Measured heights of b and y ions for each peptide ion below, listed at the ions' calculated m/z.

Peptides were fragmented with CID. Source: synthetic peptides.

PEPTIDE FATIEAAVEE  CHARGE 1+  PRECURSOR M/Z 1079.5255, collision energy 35
ion 518.246: 0.05 y5+; ion 562.287: 0.03 b5+; ion 633.324: 0.08 b6+; ion 647.288: 0.07 y6+; ion 704.361: 0.37 b7+
ion 760.372: 0.05 y7+; ion 803.430: 1.00 b8+; ion 861.420: 0.10 y8+; ion 932.457: 0.73 y9+

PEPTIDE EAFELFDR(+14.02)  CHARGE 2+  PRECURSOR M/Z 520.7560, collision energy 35
ion 189.135: 0.12 y1+; ion 201.087: 0.03 b2+; ion 282.661: 0.01 y4++; ion 304.162: 0.35 y2+; ion 347.182: 0.02 y5++
ion 348.155: 0.04 b3+; ion 420.716: 0.18 y6++; ion 451.230: 1.00 y3+; ion 456.235: 0.06 y7++; ion 477.198: 0.14 b4+
ion 564.314: 0.57 y4+; ion 590.282: 0.07 b5+; ion 693.357: 0.22 y5+; ion 737.350: 0.05 b6+; ion 840.425: 0.16 y6+
ion 852.377: 0.03 b7+; ion 911.462: 0.01 y7+

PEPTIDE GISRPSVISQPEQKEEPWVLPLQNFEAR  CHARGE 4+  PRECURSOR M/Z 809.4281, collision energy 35
ion 246.156: 0.02 y2+; ion 375.199: 0.02 y3+; ion 382.688: 0.02 y6++; ion 405.745: 0.02 b8++; ion 449.261: 0.01 b9++
ion 487.756: 0.46 y8++; ion 513.291: 0.10 b10++; ion 522.267: 0.03 y4+; ion 544.298: 0.18 y9++; ion 561.817: 0.05 b11++
ion 589.307: 0.02 b16+++; ion 593.833: 0.01 y10++; ion 619.328: 0.05 y15+++; ion 621.658: 0.08 b17+++; ion 626.338: 0.02 b12++
ion 636.310: 0.08 y5+; ion 662.014: 0.01 y16+++; ion 683.685: 0.27 b18+++; ion 686.872: 0.01 y11++; ion 690.367: 0.02 b13++
ion 697.399: 0.04 b7+; ion 705.029: 0.02 y17+++; ion 716.708: 0.71 b19+++; ion 735.399: 0.07 y12++; ion 737.380: 0.02 y18+++
ion 754.415: 0.76 b14++; ion 764.369: 0.10 y6+; ion 780.066: 0.01 y19+++; ion 786.753: 0.07 b21+++; ion 818.936: 0.02 b15++
ion 867.134: 0.04 b23+++; ion 877.453: 0.06 y7+; ion 883.458: 0.38 b16++; ion 897.515: 0.02 b9+; ion 905.148: 0.06 b24+++
ion 931.984: 0.04 b17++; ion 941.156: 0.01 y24+++; ion 954.171: 0.08 b25+++; ion 974.505: 1.00 y8+; ion 997.185: 0.06 b26+++
ion 1020.865: 0.04 b27+++; ion 1022.200: 0.03 y26+++; ion 1025.574: 0.44 b10+; ion 1074.558: 0.62 b19++; ion 1087.589: 0.11 y9+
ion 1105.566: 0.06 y18++; ion 1131.100: 0.65 b20++; ion 1186.658: 0.02 y10+; ion 1236.168: 0.05 b22++

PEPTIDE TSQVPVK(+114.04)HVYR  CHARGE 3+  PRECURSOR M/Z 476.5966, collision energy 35
ion 175.119: 0.02 y1+; ion 189.087: 0.07 b2+; ion 287.658: 0.01 y4++; ion 317.146: 0.06 b3+; ion 338.182: 0.03 y2+
ion 408.727: 0.11 y5++; ion 416.214: 0.10 b4+; ion 427.740: 0.03 b7++; ion 437.251: 0.03 y3+; ion 458.262: 0.10 y6++
ion 496.270: 0.01 b8++; ion 506.788: 1.00 y7++; ion 545.804: 0.02 b9++; ion 556.322: 0.34 y8++; ion 574.310: 0.03 y4+
ion 612.335: 0.15 b6+; ion 620.352: 0.49 y9++; ion 663.867: 0.10 y10++; ion 1012.569: 0.01 y7+

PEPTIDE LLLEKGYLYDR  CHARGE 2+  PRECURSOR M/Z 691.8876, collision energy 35
ion 227.175: 0.11 b2+; ion 290.146: 0.02 y2+; ion 299.202: 0.02 b5++; ion 340.259: 0.07 b3+; ion 453.209: 0.10 y3+
ion 457.740: 0.16 y7++; ion 465.787: 0.01 b8++; ion 469.302: 0.11 b4+; ion 522.261: 0.06 y8++; ion 547.318: 0.01 b9++
ion 566.293: 0.13 y4+; ion 578.803: 0.66 y9++; ion 597.397: 0.06 b5+; ion 635.346: 0.13 y10++; ion 654.419: 0.07 b6+
ion 729.357: 0.15 y5+; ion 786.378: 1.00 y6+; ion 817.482: 0.05 b7+; ion 914.473: 0.44 y7+; ion 930.566: 0.05 b8+
ion 1043.516: 0.26 y8+; ion 1093.629: 0.02 b9+; ion 1156.600: 0.17 y9+; ion 1208.656: 0.11 b10+

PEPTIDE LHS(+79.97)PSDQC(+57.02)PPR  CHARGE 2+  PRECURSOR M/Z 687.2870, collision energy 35
ion 251.150: 0.35 b2+; ion 272.172: 0.03 y2+; ion 369.224: 0.23 y3+; ion 386.674: 0.01 y6++; ion 418.149: 0.18 b3+
ion 430.190: 0.02 y7++; ion 478.716: 0.03 y8++; ion 515.201: 0.02 b4+; ion 529.255: 0.12 y4+; ion 551.705: 0.02 b9++
ion 562.216: 0.04 y9++; ion 600.231: 0.03 b10++; ion 602.233: 0.03 b5+; ion 630.745: 0.36 y10++; ion 657.314: 0.53 y5+
ion 717.260: 0.24 b6+; ion 772.341: 0.08 y6+; ion 845.319: 0.04 b7+; ion 859.373: 0.05 y7+; ion 956.425: 1.00 y8+
ion 1005.350: 0.16 b8+; ion 1102.402: 0.01 b9+; ion 1123.424: 0.29 y9+; ion 1199.455: 0.01 b10+

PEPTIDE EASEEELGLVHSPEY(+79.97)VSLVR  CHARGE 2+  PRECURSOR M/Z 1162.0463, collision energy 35
ion 387.271: 0.02 y3+; ion 417.162: 0.02 b4+; ion 474.303: 0.11 y4+; ion 546.204: 0.01 b5+; ion 573.372: 0.08 y5+
ion 633.798: 0.04 y10++; ion 641.302: 0.05 b12++; ion 675.247: 0.05 b6+; ion 683.332: 0.06 y11++; ion 739.874: 0.05 y12++
ion 754.349: 0.04 b14++; ion 768.385: 0.12 y13++; ion 788.331: 0.05 b7+; ion 816.402: 0.15 y6+; ion 824.927: 0.24 y14++
ion 845.352: 0.06 b8+; ion 889.448: 0.11 y15++; ion 925.398: 0.04 b16++; ion 945.444: 0.09 y7+; ion 953.969: 0.16 y16++
ion 958.436: 0.15 b9+; ion 1018.490: 0.07 y17++; ion 1042.497: 0.60 y8+; ion 1057.505: 0.10 b10+; ion 1062.006: 0.27 y18++
ion 1074.990: 0.04 b19++; ion 1097.525: 0.46 y19++; ion 1129.529: 1.00 y9+; ion 1194.564: 0.24 b11+; ion 1266.588: 0.97 y10+
ion 1281.596: 0.25 b12+; ion 1365.656: 0.52 y11+; ion 1378.649: 0.03 b13+; ion 1478.740: 0.12 y12+; ion 1507.691: 0.06 b14+
ion 1535.762: 0.51 y13+; ion 1648.846: 0.09 y14+; ion 1750.721: 0.04 b15+; ion 1777.888: 0.01 y15+; ion 1849.789: 0.03 b16+

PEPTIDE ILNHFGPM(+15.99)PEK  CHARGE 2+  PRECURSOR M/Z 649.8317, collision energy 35
ion 227.175: 0.13 b2+; ion 276.155: 0.03 y2+; ion 341.218: 0.07 b3+; ion 373.208: 0.49 y3+; ion 390.214: 0.01 b7++
ion 463.731: 0.04 b8++; ion 478.277: 0.23 b4+; ion 479.726: 0.24 y8++; ion 512.258: 0.03 b9++; ion 520.244: 0.10 y4+
ion 536.748: 0.82 y9++; ion 576.779: 0.07 b10++; ion 593.290: 0.34 y10++; ion 625.346: 0.68 b5+; ion 674.318: 1.00 y6+
ion 682.367: 0.18 b6+; ion 821.386: 0.88 y7+; ion 926.455: 0.69 b8+; ion 958.445: 0.39 y8+; ion 1023.508: 0.03 b9+
ion 1072.488: 0.32 y9+; ion 1152.551: 0.24 b10+; ion 1185.572: 0.01 y10+

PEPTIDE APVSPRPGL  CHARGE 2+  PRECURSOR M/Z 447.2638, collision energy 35
ion 169.097: 0.21 b2+; ion 268.166: 0.17 b3+; ion 270.169: 0.05 y5++; ion 286.176: 0.06 y3+; ion 355.198: 0.20 b4+
ion 363.219: 0.06 y7++; ion 381.716: 0.03 b8++; ion 411.745: 1.00 y8++; ion 539.330: 0.65 y5+; ion 608.352: 0.06 b6+
ion 626.362: 0.79 y6+; ion 725.430: 0.45 y7+; ion 822.483: 0.01 y8+

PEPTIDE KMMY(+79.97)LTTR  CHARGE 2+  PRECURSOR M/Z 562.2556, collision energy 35
ion 175.119: 0.03 y1+; ion 260.143: 0.05 b2+; ion 276.167: 0.04 y2+; ion 374.152: 0.03 b5++; ion 377.214: 0.09 y3+
ion 391.183: 0.04 b3+; ion 424.676: 0.01 b6++; ion 432.688: 0.02 y6++; ion 490.298: 0.11 y4+; ion 498.208: 0.19 y7++
ion 634.213: 0.04 b4+; ion 733.328: 0.23 y5+; ion 747.297: 0.07 b5+; ion 848.345: 0.03 b6+; ion 864.369: 0.72 y6+
ion 949.392: 0.03 b7+; ion 995.409: 1.00 y7+

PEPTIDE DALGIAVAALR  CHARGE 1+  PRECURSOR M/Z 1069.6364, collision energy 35
ion 541.298: 0.02 b6+; ion 640.366: 0.01 b7+; ion 711.404: 0.02 b8+; ion 770.488: 0.02 y8+; ion 782.441: 0.03 b9+
ion 883.572: 0.02 y9+; ion 954.609: 1.00 y10+

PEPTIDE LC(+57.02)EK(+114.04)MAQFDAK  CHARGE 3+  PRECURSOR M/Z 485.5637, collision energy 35
ion 147.113: 0.04 y1+; ion 218.150: 0.45 y2+; ion 240.626: 0.02 y4++; ion 274.122: 0.23 b2+; ion 304.656: 0.06 y5++
ion 323.155: 0.08 b4++; ion 333.177: 0.07 y3+; ion 340.174: 0.13 y6++; ion 388.675: 0.28 b5++; ion 403.165: 0.20 b3+
ion 405.694: 0.08 y7++; ion 424.194: 0.41 b6++; ion 480.245: 0.24 y4+; ion 526.763: 0.09 y8++; ion 561.757: 0.09 b8++
ion 591.285: 0.52 y9++; ion 608.304: 1.00 y5+; ion 619.271: 0.97 b9++; ion 645.302: 0.15 b4+; ion 654.789: 0.08 b10++
ion 671.300: 0.32 y10++; ion 679.341: 0.49 y6+; ion 776.343: 0.12 b5+; ion 810.381: 0.08 y7+; ion 847.380: 0.08 b6+
ion 975.439: 0.02 b7+

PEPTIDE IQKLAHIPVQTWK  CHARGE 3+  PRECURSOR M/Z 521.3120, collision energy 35
ion 242.150: 0.19 b2+; ion 346.216: 0.13 b6++; ion 379.713: 0.51 y6++; ion 402.758: 0.39 b7++; ion 434.240: 0.02 y3+
ion 436.255: 0.10 y7++; ion 451.285: 0.02 b8++; ion 483.329: 0.02 b4+; ion 500.819: 0.02 b9++; ion 504.785: 0.02 y8++
ion 540.303: 0.01 y9++; ion 562.298: 0.05 y4+; ion 564.848: 0.11 b10++; ion 596.846: 0.08 y10++; ion 661.367: 0.57 y5+
ion 691.425: 0.17 b6+; ion 708.411: 0.02 b12++; ion 724.922: 0.09 y12++; ion 758.420: 1.00 y6+; ion 804.509: 0.19 b7+
ion 871.504: 0.03 y7+